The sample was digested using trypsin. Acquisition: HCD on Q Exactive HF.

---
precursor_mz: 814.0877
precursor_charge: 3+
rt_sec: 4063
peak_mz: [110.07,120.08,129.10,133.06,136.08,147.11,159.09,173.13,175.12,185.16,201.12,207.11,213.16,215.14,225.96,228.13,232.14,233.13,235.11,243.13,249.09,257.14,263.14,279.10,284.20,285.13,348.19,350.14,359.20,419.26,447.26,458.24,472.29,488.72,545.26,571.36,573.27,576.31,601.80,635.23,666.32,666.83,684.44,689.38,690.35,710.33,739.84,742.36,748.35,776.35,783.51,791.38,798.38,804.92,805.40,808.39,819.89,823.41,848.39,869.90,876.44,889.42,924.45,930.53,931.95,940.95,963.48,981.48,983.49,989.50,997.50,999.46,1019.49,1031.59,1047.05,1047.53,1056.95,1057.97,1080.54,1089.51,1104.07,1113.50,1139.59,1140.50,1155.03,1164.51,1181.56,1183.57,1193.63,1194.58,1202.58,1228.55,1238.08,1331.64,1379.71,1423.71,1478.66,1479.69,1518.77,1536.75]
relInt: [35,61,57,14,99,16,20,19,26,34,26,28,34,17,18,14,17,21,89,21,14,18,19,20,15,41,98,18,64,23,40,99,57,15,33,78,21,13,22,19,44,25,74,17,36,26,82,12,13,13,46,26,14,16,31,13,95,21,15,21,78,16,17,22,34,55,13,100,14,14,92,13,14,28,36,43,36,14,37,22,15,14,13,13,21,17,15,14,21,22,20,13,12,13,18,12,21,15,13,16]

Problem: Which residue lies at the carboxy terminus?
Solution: Residue: arginine (R).

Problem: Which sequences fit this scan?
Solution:
  YALVLELGSDGELVGTLHDPEGR - 99%

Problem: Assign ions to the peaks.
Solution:
ion	m/z
imm H	110.07
imm Y	136.08
y1	175.12
internal LV-CO	185.16
a2	207.11
internal LV	213.16
internal TL	215.14
y2	232.14
b2	235.11
internal LE	243.13
internal ALV	284.20
b3	348.19
a4	419.26
b4	447.26
y4	458.24
y5	573.27
b6	689.38
y13^2	690.35
y6	710.33
y15^2	791.38
y7-H2O	805.40
precursor-NH3^3	808.39
y16^2	819.89
y7	823.41
y17^2	876.44
y8	924.45
y18-H2O^2	931.95
y18^2	940.95
y9-H2O	963.48
y9	981.48
y19^2	997.50
y20^2	1047.05
y10	1080.54
y11	1193.63
y13	1379.71
Probably co-isolated: HFPDDHVQLLEM[+15.9949]PYSGDDITM[+15.9949]VIVLPSR (4+, m/z 814.90): b2 285.13, y3 359.20, y4 472.29, y5 571.36, y6 684.44, y7 783.51, b9 1089.51, b11 1331.64